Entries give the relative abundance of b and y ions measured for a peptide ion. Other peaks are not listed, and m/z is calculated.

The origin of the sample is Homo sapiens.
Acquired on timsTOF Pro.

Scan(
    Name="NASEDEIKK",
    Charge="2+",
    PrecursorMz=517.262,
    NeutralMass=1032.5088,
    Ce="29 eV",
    peaks=[(275.208,11,"y2"),(388.292,47,"y3"),(402.162,36,"b4"),(517.189,74,"b5"),(517.334,61,"y4"),(632.361,63,"y5"),(759.316,36,"b7"),(761.404,100,"y6"),(848.436,88,"y7"),(919.473,57,"y8")]
)

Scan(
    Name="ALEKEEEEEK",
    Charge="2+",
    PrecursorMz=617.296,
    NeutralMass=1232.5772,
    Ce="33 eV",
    peaks=[(276.155,30,"y2"),(314.171,55,"b3"),(405.198,27,"y3"),(442.266,17,"b4"),(534.241,7,"y4"),(571.309,49,"b5"),(663.283,49,"y5"),(700.351,56,"b6"),(792.326,100,"y6"),(829.394,47,"b7"),(920.421,54,"y7"),(958.436,17,"b8"),(1049.463,34,"y8"),(1087.479,57,"b9")]
)

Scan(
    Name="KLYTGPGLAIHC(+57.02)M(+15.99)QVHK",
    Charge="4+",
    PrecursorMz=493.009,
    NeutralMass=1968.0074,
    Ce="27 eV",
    peaks=[(284.172,39,"y2"),(383.240,82,"y3"),(405.250,33,"b3"),(409.686,50,"y6(2+)"),(478.215,44,"y7(2+)"),(506.297,58,"b4"),(511.299,23,"y4"),(534.758,69,"y8(2+)"),(563.319,100,"b5"),(570.276,58,"y9(2+)"),(576.332,35,"b11(2+)"),(626.818,58,"y10(2+)"),(655.329,64,"y11(2+)"),(656.348,37,"b12(2+)"),(658.334,28,"y5"),(703.855,72,"y12(2+)"),(717.393,24,"b7"),(732.366,48,"y13(2+)"),(793.895,44,"b14(2+)"),(818.365,42,"y6"),(955.424,40,"y7"),(1014.598,35,"b10"),(1068.508,36,"y8")]
)

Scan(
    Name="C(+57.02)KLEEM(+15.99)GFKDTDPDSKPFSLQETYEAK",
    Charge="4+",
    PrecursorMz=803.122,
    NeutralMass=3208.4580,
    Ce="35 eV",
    peaks=[(218.150,40,"y2"),(289.133,27,"b2"),(347.193,6,"y3"),(402.217,39,"b3"),(491.248,23,"y8(2+)"),(510.256,6,"y4"),(531.260,22,"b4"),(534.764,28,"y9(2+)"),(608.298,12,"y10(2+)"),(611.304,49,"y5"),(627.778,26,"b10(2+)"),(656.825,58,"y11(2+)"),(660.302,64,"b5"),(678.302,30,"b11(2+)"),(720.872,33,"y12(2+)"),(735.816,55,"b12(2+)"),(740.346,50,"y6"),(764.388,35,"y13(2+)"),(807.338,16,"b6"),(841.855,100,"b14(2+)"),(864.359,24,"b7"),(868.405,23,"y7"),(870.428,57,"y15(2+)"),(885.371,24,"b15(2+)"),(927.941,43,"y16(2+)"),(949.419,22,"b16(2+)"),(978.465,24,"y17(2+)"),(981.489,31,"y8"),(1011.427,24,"b8"),(1035.979,27,"y18(2+)"),(1068.521,25,"y9"),(1100.026,26,"y19(2+)"),(1171.538,22,"b20(2+)"),(1215.589,6,"y10"),(1254.549,11,"b10"),(1312.642,39,"y11"),(1440.737,13,"y12"),(1470.624,10,"b12"),(1527.769,15,"y13"),(1682.704,11,"b14")]
)

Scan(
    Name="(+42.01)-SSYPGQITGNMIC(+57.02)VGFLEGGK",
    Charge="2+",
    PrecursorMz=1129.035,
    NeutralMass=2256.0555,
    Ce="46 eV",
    peaks=[(261.156,100,"y3"),(380.145,45,"b3"),(390.198,38,"y4"),(477.198,33,"b4"),(503.282,59,"y5"),(650.351,14,"y6"),(662.278,56,"b6"),(707.372,58,"y7"),(775.362,52,"b7"),(806.441,38,"y8"),(876.410,34,"b8"),(933.431,30,"b9"),(966.471,16,"y9"),(1079.555,20,"y10"),(1178.515,37,"b11"),(1291.599,56,"b12"),(1324.639,7,"y12"),(1381.660,16,"y13"),(1451.629,26,"b13"),(1482.708,8,"y14"),(1550.698,47,"b14"),(1595.792,7,"y15")]
)

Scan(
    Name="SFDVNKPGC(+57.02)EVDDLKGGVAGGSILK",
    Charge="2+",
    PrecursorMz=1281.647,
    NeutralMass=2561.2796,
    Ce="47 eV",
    peaks=[(563.246,95,"b5"),(691.341,100,"b6"),(858.504,69,"y10"),(986.599,37,"y11"),(1099.683,86,"y12"),(1214.710,24,"y13"),(1348.584,19,"b12"),(1557.848,61,"y16"),(1576.695,92,"b14")]
)